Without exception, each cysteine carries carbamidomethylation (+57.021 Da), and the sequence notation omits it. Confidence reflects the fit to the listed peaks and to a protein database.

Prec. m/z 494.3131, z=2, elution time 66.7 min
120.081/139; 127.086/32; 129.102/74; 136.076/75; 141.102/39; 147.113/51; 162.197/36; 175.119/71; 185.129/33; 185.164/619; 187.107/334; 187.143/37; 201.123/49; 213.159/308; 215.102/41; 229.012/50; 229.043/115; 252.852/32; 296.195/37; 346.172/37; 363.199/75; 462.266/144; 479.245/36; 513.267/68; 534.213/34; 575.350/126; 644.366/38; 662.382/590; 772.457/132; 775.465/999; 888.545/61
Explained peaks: y1 at 175.119, y3 at 363.199, y4 at 462.266, y5 at 575.350, y6 at 662.382, y7 at 775.465, y8 at 888.545, b2 at 213.159, y3-NH3 at 346.172, y6-H2O at 644.366, a2 at 185.164, internal-VS at 187.107, internal-LS at 201.123
Possible sequences:
1) VILSLVSTR 99%
Mods: none; Calculated monoisotopic mass: 986.6124 Da; Error: -0.8 ppm; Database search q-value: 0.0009; Taxon: Homo sapiens; Neutral mass: 986.612 Da; Order not fixed by the main ion series: S7-T8

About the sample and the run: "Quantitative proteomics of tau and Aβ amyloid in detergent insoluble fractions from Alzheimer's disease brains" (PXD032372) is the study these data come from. The biological source of the sample is Homo sapiens. Recorded for this sample: material: frontal cortex; clinical group: Alzheimer's disease. The proteins underwent trypsin digestion. Instrument: Orbitrap Eclipse, HCD.